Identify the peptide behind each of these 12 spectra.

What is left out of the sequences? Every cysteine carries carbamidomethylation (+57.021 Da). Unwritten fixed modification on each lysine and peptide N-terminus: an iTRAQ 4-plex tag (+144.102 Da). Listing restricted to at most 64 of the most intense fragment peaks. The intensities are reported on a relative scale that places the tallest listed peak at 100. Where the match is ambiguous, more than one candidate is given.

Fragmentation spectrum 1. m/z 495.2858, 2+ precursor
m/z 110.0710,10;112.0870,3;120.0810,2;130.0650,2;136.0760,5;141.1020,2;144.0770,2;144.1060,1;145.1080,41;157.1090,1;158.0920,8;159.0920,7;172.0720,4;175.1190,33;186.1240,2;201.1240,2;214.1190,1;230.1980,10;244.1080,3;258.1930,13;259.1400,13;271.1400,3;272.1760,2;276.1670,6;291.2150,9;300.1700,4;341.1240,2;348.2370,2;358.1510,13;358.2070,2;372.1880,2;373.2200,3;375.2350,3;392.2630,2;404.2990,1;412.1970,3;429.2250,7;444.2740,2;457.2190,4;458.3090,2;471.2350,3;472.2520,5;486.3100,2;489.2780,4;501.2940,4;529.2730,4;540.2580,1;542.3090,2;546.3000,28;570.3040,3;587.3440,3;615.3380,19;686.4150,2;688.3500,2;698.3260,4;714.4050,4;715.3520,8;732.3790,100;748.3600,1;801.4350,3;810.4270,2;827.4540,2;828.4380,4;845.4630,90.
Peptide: IWGNVTR [0.99]
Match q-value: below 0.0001 | Organism: Mus musculus | Residues the ladder does not order: none
Marked peaks: 112.0870 is R-17 immonium | 144.0770 is int. GN-28 | 145.1080 is tag ion | 157.1090 is y1-18 | 158.0920 is y1-17 | 159.0920 is W immonium | 172.0720 is int. GN | 175.1190 is y1 | 186.1240 is int. NV-28 | 201.1240 is int. VT | 214.1190 is int. NV | 230.1980 is a1 | 244.1080 is int. WG | 258.1930 is b1 | 259.1400 is y2-17 | 271.1400 is int. GNV | 276.1670 is y2 | 358.1510 is int. WGN | 358.2070 is y3-17 | 372.1880 is int. GNVT | 375.2350 is y3 | 444.2740 is b2 | 457.2190 is int. WGNV | 472.2520 is y4-17 | 489.2780 is y4 | 501.2940 is b3 | 529.2730 is y5-17 | 546.3000 is y5 | 587.3440 is a4 | 615.3380 is b4 | 686.4150 is a5 | 714.4050 is b5 | 715.3520 is y6-17 | 732.3790 is y6

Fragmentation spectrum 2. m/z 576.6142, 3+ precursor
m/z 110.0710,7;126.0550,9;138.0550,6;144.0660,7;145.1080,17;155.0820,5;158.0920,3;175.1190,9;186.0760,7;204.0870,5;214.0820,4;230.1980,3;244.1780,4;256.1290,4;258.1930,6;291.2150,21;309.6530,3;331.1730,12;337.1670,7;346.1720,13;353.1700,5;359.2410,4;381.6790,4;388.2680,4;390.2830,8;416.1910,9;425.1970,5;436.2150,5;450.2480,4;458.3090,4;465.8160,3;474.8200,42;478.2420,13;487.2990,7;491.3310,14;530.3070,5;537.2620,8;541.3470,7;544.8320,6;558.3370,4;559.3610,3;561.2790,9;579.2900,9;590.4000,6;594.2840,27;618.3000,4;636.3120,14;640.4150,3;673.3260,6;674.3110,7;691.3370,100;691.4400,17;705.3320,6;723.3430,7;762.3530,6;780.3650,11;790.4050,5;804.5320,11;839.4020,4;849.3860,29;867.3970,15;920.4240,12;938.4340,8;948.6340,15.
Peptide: ADFTGSGSAVPGTSSSR [0.99]
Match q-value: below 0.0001 | Organism: Mus musculus | Residues the ladder does not order: A1-D2
Marked peaks: 145.1080 is tag ion | 155.0820 is int. PG | 158.0920 is y1-17 | 175.1190 is y1 | 256.1290 is int. PGT | 331.1730 is b2 | 337.1670 is y7-18(2+) | 346.1720 is y7(2+) | 436.2150 is y4 | 450.2480 is a3 | 478.2420 is b3 | 537.2620 is y5 | 561.2790 is b4-18 | 579.2900 is b4 | 594.2840 is y6 | 618.3000 is b5-18 | 636.3120 is b5 | 673.3260 is y7-18 | 674.3110 is y7-17 | 691.3370 is y7 | 705.3320 is b6-18 | 723.3430 is b6 | 762.3530 is b7-18 | 780.3650 is b7 | 790.4050 is y8 | 839.4020 is a8 | 849.3860 is b8-18 | 867.3970 is b8 | 920.4240 is b9-18 | 938.4340 is b9

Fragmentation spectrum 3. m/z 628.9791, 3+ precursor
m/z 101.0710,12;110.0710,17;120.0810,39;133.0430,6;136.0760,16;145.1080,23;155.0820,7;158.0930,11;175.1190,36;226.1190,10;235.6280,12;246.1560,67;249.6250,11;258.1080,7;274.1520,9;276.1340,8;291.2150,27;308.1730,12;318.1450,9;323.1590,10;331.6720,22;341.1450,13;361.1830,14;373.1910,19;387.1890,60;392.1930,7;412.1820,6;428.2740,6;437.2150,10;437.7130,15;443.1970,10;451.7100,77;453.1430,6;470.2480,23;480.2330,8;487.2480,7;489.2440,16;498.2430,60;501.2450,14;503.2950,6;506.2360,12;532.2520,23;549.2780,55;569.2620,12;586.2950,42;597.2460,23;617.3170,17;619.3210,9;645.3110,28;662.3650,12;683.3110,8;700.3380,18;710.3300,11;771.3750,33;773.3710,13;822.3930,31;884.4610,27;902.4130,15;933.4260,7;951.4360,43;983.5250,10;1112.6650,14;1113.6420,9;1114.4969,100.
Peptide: ESHFQEVLANPQDAR [0.99]
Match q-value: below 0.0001 | Organism: Mus musculus | Residues the ladder does not order: Q12-D13
Marked peaks: 101.0710 is Q immonium | 110.0710 is H immonium | 120.0810 is F immonium | 145.1080 is tag ion | 158.0930 is y1-17 | 175.1190 is y1 | 226.1190 is int. PQ | 246.1560 is y2 | 249.6250 is b3(2+) | 258.1080 is int. QE | 274.1520 is b1 | 276.1340 is int. FQ | 323.1590 is b4(2+) | 341.1450 is int. PQD | 361.1830 is b2 | 387.1890 is b5(2+) | 412.1820 is int. PQDA | 443.1970 is b6-17(2+) | 451.7100 is b6(2+) | 470.2480 is a3 | 480.2330 is b3-18 | 489.2440 is y4 | 498.2430 is b3 | 501.2450 is b7(2+) | 549.2780 is b8-17(2+) | 569.2620 is y5-17 | 586.2950 is y5 | 617.3170 is a4 | 645.3110 is b4 | 683.3110 is y6-17 | 700.3380 is y6 | 771.3750 is y7 | 773.3710 is b5 | 884.4610 is y8 | 902.4130 is b6 | 983.5250 is y9

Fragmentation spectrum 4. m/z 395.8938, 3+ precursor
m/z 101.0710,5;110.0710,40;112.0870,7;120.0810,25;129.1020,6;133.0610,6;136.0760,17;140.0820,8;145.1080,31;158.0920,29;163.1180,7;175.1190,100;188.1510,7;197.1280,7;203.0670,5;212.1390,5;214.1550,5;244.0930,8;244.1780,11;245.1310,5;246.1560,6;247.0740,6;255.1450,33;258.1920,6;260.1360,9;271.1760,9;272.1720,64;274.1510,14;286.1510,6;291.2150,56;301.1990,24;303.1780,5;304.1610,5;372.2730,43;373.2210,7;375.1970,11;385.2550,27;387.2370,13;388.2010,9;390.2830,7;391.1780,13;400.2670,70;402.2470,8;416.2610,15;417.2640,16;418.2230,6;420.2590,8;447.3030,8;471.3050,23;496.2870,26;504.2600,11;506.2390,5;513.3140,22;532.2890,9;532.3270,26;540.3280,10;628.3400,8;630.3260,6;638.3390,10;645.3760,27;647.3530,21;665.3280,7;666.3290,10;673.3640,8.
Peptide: VGVASDQLPR [0.99]
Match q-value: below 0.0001 | Organism: Mus musculus | Residues the ladder does not order: none
Marked peaks: 101.0710 is Q immonium | 112.0870 is R-17 immonium | 145.1080 is tag ion | 158.0920 is y1-17 | 175.1190 is y1 | 203.0670 is int. SD | 244.0930 is int. DQ | 244.1780 is b1 | 255.1450 is y2-17 | 272.1720 is y2 | 301.1990 is b2 | 372.2730 is a3 | 385.2550 is y3 | 400.2670 is b3 | 471.3050 is b4 | 496.2870 is y4-17 | 513.3140 is y4 | 540.3280 is b5-18 | 628.3400 is y5 | 673.3640 is b6

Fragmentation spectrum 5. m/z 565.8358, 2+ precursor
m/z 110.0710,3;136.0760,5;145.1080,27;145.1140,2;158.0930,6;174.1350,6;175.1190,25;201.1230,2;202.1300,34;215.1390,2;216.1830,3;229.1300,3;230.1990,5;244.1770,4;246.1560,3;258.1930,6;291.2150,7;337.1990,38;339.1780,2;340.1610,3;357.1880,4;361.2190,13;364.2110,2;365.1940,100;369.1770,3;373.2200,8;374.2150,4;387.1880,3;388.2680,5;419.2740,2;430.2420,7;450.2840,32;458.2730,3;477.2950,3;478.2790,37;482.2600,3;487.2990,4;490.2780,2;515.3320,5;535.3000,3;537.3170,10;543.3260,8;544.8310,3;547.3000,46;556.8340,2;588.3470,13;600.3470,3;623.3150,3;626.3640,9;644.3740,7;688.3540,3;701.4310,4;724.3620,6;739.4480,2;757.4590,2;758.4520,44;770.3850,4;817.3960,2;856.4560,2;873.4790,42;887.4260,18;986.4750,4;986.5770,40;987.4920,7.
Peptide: IDGITIQAR [0.99]
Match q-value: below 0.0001 | Organism: Mus musculus | Residues the ladder does not order: none
Marked peaks: 145.1080 is tag ion | 158.0930 is y1-17 | 175.1190 is y1 | 229.1300 is y2-17 | 230.1990 is a1 | 246.1560 is y2 | 258.1930 is b1 | 357.1880 is y3-17 | 373.2200 is b2 | 374.2150 is y3 | 387.1880 is int. DGIT | 430.2420 is b3 | 487.2990 is y4 | 515.3320 is a4 | 543.3260 is b4 | 556.8340 is parent-18(2+) | 588.3470 is y5 | 626.3640 is b5-18 | 644.3740 is b5 | 701.4310 is y6 | 739.4480 is b6-18 | 757.4590 is b6 | 758.4520 is y7 | 856.4560 is y8-17 | 873.4790 is y8

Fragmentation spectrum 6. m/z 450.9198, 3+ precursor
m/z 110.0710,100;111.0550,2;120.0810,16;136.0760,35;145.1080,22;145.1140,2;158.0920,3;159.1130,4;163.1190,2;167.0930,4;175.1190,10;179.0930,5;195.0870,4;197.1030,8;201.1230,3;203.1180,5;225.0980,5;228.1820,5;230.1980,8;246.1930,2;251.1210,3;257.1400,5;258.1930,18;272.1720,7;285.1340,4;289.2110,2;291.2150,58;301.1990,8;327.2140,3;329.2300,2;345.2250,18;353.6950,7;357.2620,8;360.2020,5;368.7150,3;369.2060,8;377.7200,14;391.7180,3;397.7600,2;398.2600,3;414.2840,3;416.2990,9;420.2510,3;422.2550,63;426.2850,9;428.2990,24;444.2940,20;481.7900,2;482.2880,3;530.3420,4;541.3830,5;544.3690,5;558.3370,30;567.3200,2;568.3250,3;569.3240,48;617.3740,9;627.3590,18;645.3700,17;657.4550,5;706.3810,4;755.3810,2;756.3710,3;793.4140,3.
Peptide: LSVNSHFMK [0.99]
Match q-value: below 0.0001 | Organism: Mus musculus | Residues the ladder does not order: none
Marked peaks: 110.0710 is H immonium | 120.0810 is F immonium | 145.1080 is tag ion | 197.1030 is int. SH-28 | 203.1180 is y2-17(2+) | 225.0980 is int. SH | 230.1980 is a1 | 257.1400 is int. HF-28 | 258.1930 is b1 | 285.1340 is int. HF | 291.2150 is y1 | 327.2140 is b2-18 | 345.2250 is b2 | 353.6950 is y4(2+) | 391.7180 is b6(2+) | 416.2990 is a3 | 422.2550 is y2 | 426.2850 is b3-18 | 444.2940 is b3 | 530.3420 is a4 | 558.3370 is b4 | 569.3240 is y3 | 617.3740 is a5 | 627.3590 is b5-18 | 645.3700 is b5 | 706.3810 is y4 | 793.4140 is y5

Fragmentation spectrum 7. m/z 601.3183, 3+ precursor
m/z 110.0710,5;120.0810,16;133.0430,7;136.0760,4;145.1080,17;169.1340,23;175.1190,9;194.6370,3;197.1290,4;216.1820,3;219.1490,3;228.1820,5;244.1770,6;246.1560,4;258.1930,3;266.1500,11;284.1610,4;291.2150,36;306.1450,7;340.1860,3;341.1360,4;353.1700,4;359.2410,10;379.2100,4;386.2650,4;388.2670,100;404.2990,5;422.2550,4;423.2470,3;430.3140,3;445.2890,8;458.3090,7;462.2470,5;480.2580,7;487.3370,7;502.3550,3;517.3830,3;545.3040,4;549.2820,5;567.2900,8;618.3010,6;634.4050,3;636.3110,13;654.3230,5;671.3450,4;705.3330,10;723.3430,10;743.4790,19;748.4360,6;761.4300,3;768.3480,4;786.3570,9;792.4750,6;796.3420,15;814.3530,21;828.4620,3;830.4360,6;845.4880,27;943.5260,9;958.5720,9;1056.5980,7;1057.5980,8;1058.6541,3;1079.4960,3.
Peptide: SFTSSCPVSAFVPK [0.99]
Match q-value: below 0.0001 | Organism: Mus musculus | Residues the ladder does not order: S1-F2, P7-V8, S9-A10
Marked peaks: 120.0810 is F immonium | 133.0430 is C(cam) immonium | 145.1080 is tag ion | 169.1340 is int. PV-28 | 194.6370 is y2(2+) | 197.1290 is int. PV | 266.1500 is int. PVS-18 | 284.1610 is int. PVS | 291.2150 is y1 | 306.1450 is int. SAF | 379.2100 is b2 | 388.2670 is y2 | 462.2470 is b3-18 | 480.2580 is b3 | 487.3370 is y3 | 549.2820 is b4-18 | 567.2900 is b4 | 634.4050 is y4 | 636.3110 is b5-18 | 654.3230 is b5 | 786.3570 is a6 | 792.4750 is y6 | 796.3420 is b6-18 | 814.3530 is b6 | 1079.4960 is b9-18

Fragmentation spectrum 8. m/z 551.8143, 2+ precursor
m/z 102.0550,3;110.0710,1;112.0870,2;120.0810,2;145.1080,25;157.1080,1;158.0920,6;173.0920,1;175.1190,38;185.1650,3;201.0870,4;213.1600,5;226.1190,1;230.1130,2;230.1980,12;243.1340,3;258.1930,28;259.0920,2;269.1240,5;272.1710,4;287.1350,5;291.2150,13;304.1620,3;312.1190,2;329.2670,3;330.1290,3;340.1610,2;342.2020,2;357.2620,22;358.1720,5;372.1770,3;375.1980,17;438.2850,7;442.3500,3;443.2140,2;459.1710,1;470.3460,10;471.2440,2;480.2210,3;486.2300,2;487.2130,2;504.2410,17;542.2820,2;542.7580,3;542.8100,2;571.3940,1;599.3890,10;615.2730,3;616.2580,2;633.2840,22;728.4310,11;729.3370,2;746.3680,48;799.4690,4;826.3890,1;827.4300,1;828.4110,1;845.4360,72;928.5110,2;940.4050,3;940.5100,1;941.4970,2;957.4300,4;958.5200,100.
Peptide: LVIEEAER [0.99]
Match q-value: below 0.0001 | Organism: Mus musculus | Residues the ladder does not order: none
Marked peaks: 102.0550 is E immonium | 112.0870 is R-17 immonium | 145.1080 is tag ion | 157.1080 is y1-18 | 158.0920 is y1-17 | 173.0920 is int. EA-28 | 175.1190 is y1 | 185.1650 is int. VI-28 | 201.0870 is int. EA | 213.1600 is int. VI | 230.1980 is a1 | 243.1340 is int. IE | 258.1930 is b1 | 259.0920 is int. EE | 287.1350 is y2-17 | 304.1620 is y2 | 312.1190 is int. EEA-18 | 329.2670 is a2 | 330.1290 is int. EEA | 342.2020 is int. VIE | 357.2620 is b2 | 358.1720 is y3-17 | 372.1770 is int. IEE | 375.1980 is y3 | 442.3500 is a3 | 443.2140 is int. IEEA | 459.1710 is int. EEAE | 470.3460 is b3 | 471.2440 is int. VIEE | 486.2300 is y4-18 | 487.2130 is y4-17 | 504.2410 is y4 | 542.8100 is parent-18(2+) | 571.3940 is a4 | 599.3890 is b4 | 615.2730 is y5-18 | 616.2580 is y5-17 | 633.2840 is y5 | 728.4310 is b5 | 729.3370 is y6-17 | 746.3680 is y6 | 799.4690 is b6 | 827.4300 is y7-18 | 828.4110 is y7-17 | 845.4360 is y7 | 928.5110 is b7

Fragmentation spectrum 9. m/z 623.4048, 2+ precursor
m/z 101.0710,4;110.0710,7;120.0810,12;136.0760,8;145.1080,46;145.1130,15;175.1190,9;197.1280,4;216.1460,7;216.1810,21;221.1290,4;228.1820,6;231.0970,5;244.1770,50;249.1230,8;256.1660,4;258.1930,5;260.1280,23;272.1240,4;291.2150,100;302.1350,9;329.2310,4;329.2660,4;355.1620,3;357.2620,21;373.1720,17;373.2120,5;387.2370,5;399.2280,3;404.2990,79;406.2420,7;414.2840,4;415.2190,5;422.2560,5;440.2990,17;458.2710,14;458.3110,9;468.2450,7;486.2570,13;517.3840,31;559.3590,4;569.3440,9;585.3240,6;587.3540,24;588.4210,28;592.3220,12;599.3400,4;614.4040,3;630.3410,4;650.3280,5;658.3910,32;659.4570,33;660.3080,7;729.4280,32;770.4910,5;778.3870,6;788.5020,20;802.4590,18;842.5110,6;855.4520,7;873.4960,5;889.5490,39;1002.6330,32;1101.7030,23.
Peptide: VITEAAILK [0.99]
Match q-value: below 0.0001 | Organism: Mus musculus | Residues the ladder does not order: none
Marked peaks: 145.1080 is tag ion | 216.1810 is a1 | 231.0970 is int. TE | 244.1770 is b1 | 256.1660 is int. AAI | 272.1240 is int. EAA | 291.2150 is y1 | 302.1350 is int. TEA | 329.2660 is a2 | 357.2620 is b2 | 373.1720 is int. TEAA | 404.2990 is y2 | 415.2190 is int. ITEA | 440.2990 is b3-18 | 458.3110 is b3 | 517.3840 is y3 | 559.3590 is a4 | 569.3440 is b4-18 | 587.3540 is b4 | 588.4210 is y4 | 614.4040 is parent-18(2+) | 658.3910 is b5 | 659.4570 is y5 | 729.4280 is b6 | 770.4910 is y6-18 | 788.5020 is y6 | 842.5110 is b7 | 889.5490 is y7 | 1002.6330 is y8

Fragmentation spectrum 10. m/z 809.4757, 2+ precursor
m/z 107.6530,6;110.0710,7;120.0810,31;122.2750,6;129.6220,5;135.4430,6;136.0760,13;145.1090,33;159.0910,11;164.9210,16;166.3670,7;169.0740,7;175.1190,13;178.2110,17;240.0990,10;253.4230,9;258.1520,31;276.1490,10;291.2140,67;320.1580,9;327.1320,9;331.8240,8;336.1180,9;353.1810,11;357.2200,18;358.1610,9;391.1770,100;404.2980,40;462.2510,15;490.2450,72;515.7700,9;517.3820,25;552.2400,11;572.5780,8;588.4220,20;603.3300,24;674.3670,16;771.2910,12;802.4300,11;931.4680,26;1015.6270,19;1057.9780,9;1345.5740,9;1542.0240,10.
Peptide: MDVLAQEVALLK [0.99]
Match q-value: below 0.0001 | Organism: Mus musculus | Residues the ladder does not order: none
Marked peaks: 145.1090 is tag ion | 276.1490 is b1 | 291.2140 is y1 | 391.1770 is b2 | 404.2980 is y2 | 462.2510 is a3 | 490.2450 is b3 | 517.3820 is y3 | 588.4220 is y4 | 603.3300 is b4 | 674.3670 is b5 | 802.4300 is b6 | 931.4680 is b7 | 1015.6270 is y8

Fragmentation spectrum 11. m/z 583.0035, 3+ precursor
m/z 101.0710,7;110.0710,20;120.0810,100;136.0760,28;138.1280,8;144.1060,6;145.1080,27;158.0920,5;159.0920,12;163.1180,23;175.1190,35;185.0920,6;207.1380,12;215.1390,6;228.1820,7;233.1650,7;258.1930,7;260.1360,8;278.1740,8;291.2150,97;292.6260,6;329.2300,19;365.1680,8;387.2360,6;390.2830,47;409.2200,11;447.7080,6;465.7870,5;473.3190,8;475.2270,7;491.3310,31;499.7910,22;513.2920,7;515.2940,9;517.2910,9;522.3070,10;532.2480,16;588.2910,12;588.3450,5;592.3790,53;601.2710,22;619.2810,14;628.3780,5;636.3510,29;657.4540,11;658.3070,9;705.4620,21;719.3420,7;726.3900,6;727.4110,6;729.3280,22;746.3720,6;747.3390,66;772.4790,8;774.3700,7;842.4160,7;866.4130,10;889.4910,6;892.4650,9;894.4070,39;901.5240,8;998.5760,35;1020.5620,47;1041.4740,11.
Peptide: YTINIPEDLKPR [0.99]
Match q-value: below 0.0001 | Organism: Mus musculus | Residues the ladder does not order: Y1-T2, L9-P11
Marked peaks: 136.0760 is Y immonium | 145.1080 is tag ion | 158.0920 is y1-17 | 175.1190 is y1 | 329.2300 is y4(2+) | 409.2200 is b2 | 499.7910 is y7(2+) | 522.3070 is b3 | 636.3510 is b4 | 657.4540 is y4 | 772.4790 is y5 | 901.5240 is y6 | 998.5760 is y7

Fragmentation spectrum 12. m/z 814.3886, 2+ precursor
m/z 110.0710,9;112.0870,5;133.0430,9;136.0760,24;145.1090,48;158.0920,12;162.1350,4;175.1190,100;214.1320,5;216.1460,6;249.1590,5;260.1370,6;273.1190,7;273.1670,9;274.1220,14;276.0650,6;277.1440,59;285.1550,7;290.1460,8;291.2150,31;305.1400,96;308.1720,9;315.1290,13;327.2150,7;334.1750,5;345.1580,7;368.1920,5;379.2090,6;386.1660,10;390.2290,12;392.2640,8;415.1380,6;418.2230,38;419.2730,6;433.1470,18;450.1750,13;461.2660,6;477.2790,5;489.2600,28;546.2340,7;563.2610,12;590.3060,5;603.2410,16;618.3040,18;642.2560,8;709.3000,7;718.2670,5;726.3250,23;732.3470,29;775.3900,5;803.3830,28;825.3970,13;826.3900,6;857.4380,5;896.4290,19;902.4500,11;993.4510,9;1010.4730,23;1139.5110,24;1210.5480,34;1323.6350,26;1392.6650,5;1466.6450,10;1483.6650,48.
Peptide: CLAENAVYLCDR [0.99]
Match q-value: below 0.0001 | Organism: Mus musculus | Residues the ladder does not order: none
Marked peaks: 112.0870 is R-17 immonium | 133.0430 is C(cam) immonium | 136.0760 is Y immonium | 145.1090 is tag ion | 158.0920 is y1-17 | 175.1190 is y1 | 273.1190 is y2-17 | 274.1220 is int. LC | 276.0650 is int. CD | 277.1440 is a1 | 285.1550 is int. NAV | 290.1460 is y2 | 305.1400 is b1 | 315.1290 is int. AEN | 334.1750 is int. AVY | 386.1660 is int. AENA | 390.2290 is a2 | 418.2230 is b2 | 433.1470 is y3-17 | 450.1750 is y3 | 461.2660 is a3 | 489.2600 is b3 | 546.2340 is y4-17 | 563.2610 is y4 | 590.3060 is a4 | 618.3040 is b4 | 709.3000 is y5-17 | 726.3250 is y5 | 732.3470 is b5 | 775.3900 is a6 | 803.3830 is b6 | 825.3970 is y6 | 896.4290 is y7 | 902.4500 is b7 | 993.4510 is y8-17 | 1010.4730 is y8 | 1139.5110 is y9 | 1210.5480 is y10 | 1323.6350 is y11

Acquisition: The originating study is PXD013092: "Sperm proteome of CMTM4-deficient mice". The sample comes from Mus musculus. Digested with trypsin. Spectra from Q Exactive.